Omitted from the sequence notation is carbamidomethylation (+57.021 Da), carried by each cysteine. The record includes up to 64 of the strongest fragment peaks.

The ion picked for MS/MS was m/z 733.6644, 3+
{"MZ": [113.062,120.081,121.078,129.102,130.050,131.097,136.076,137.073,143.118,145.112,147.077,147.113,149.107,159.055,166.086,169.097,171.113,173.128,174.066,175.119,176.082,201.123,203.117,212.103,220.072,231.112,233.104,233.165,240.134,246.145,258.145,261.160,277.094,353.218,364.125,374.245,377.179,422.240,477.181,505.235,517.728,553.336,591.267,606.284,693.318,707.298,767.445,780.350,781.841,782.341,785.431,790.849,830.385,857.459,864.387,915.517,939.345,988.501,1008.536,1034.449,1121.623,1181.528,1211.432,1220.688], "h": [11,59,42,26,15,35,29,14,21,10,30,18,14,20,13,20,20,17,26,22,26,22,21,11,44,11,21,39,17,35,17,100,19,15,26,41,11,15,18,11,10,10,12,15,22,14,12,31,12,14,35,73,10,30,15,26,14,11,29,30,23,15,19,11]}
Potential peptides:
* LFLFPASSGFGS[+79.9663]QSSTQSDR (confidence 95%)
Modified residues: phosphorylation on S12; Chemical formula: C93H140N25O35P; Calculated monoisotopic mass: 2197.9681 Da; Precursor error: +1.5 ppm; Intensity explained: 34%; Backbone bonds with an ion: 8 of 19; Precursor neutral mass: 2197.971 Da; Order not shown by the fragments: L1-F2, F4-Q13, S18-D19
Interpreted peaks: 175.119 y1 | 377.179 y3 | 505.235 y4 | 606.284 y5 | 693.318 y6 | 780.350 y7 | 261.160 b2 | 374.245 b3 | 1034.449 y10-H3PO4 | 517.728 y10-H3PO4++ | 1181.528 y11-H3PO4 | 591.267 y11-H3PO4++ | 790.849 y16-H3PO4++ | 864.387 y17-H3PO4++ | 233.165 a2 | 120.081 F immonium

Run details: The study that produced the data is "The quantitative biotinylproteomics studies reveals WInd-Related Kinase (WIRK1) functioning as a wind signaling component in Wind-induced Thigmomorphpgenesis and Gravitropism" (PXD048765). Species of origin: Arabidopsis thaliana. The instrument in this experiment was Orbitrap Fusion Lumos.